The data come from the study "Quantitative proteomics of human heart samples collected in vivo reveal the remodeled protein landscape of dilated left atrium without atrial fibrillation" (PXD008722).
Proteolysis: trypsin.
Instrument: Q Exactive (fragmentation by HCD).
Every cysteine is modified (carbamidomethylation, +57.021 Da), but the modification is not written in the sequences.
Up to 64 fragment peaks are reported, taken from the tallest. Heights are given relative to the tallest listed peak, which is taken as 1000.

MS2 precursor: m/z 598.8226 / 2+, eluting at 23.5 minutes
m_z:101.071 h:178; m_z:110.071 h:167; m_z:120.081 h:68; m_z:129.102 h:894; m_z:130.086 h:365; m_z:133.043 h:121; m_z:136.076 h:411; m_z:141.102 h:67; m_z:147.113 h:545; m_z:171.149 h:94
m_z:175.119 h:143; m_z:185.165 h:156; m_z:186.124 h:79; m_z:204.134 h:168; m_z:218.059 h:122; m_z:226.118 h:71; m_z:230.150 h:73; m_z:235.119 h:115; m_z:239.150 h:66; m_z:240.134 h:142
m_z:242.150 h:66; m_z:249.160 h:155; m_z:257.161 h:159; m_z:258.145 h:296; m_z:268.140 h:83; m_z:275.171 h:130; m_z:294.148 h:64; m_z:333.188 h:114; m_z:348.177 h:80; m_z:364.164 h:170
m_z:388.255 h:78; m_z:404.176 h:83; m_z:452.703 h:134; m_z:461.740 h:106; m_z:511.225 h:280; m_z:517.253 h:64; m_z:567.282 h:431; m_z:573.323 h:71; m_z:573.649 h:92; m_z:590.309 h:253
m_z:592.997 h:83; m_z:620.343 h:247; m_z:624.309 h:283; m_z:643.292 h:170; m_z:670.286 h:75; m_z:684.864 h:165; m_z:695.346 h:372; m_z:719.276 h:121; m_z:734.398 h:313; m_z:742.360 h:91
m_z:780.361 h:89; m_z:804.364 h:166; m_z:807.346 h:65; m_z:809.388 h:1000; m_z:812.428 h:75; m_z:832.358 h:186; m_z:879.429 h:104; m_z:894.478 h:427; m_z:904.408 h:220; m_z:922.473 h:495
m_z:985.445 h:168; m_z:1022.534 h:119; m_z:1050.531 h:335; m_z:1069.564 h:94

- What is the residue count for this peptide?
  Residues: 10.

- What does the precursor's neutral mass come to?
  (m/z − 1.00728) × 2 = 1195.631 Da.

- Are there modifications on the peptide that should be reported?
  Yes, it has cyclisation to pyroglutamate on the N-terminus.

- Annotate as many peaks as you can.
  147.113 y1
275.171 y2
388.255 y3
268.140 b2
511.225 b4
624.309 b5
695.346 b6
348.177 b6 2+
809.388 b7
922.473 b8
461.740 b8 2+
1050.531 b9
129.102 y1-H2O
130.086 y1-NH3
257.161 y2-H2O
258.145 y2-NH3
517.253 b9-NH3 2+
894.478 a8
1022.534 a9
590.309 precursor-NH3 2+
101.071 Q immonium

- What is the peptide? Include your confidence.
  (pyro)-QRQDLANLQK
Match probability: 99%
Runners-up: none

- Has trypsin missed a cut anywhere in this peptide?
  1, on the C-terminal side of R2.

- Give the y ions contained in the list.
  y1, y2 and y3.